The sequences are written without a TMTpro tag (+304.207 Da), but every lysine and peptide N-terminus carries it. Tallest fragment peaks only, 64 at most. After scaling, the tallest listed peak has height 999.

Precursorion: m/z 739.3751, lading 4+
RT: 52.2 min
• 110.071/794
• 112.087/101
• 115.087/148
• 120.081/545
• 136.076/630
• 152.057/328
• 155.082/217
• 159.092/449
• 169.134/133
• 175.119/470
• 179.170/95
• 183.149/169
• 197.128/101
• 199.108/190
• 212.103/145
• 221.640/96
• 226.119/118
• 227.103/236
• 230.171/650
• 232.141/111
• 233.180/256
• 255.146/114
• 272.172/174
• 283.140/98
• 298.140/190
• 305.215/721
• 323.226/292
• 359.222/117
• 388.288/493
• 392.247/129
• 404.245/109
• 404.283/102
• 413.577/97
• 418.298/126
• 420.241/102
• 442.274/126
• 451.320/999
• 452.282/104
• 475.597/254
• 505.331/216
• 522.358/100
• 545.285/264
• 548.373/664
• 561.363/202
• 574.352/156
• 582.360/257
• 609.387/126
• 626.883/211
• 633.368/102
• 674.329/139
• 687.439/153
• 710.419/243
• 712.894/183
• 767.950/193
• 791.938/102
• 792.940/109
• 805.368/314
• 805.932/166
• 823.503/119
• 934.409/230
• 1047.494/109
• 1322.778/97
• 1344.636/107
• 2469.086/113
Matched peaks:
110.071	imm(H)
112.087	imm(R-NH3)
136.076	imm(Y)
159.092	imm(W)
175.119	y1
221.640	b1^2
255.146	y2-NH3
272.172	y2
298.140	PEA internal
305.215	whole tag
359.222	b4^3
413.577	b5^3
442.274	b1
475.597	b7^3
545.285	y5
674.329	y6
710.419	NKY internal
712.894	b7^2
805.368	y7
805.932	b8^2
934.409	y8
1047.494	y9
1344.636	y12
Call: HSNKYEGWPEALEMEGCIPR [99%]
Modified residues: only the fixed ones
Mass error: +0.0 ppm
Matched intensity: 41%
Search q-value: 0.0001
Neutral mass: 2953.471 Da

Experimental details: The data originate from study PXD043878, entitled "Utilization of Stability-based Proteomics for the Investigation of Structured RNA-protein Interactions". The biological material was derived from Homo sapiens. Sample conditions: strain: LNCaP; material: nuclear lysate. Enzymatic digestion was performed using trypsin. The instrument in this experiment was Orbitrap Exploris 480; ions were fragmented by HCD.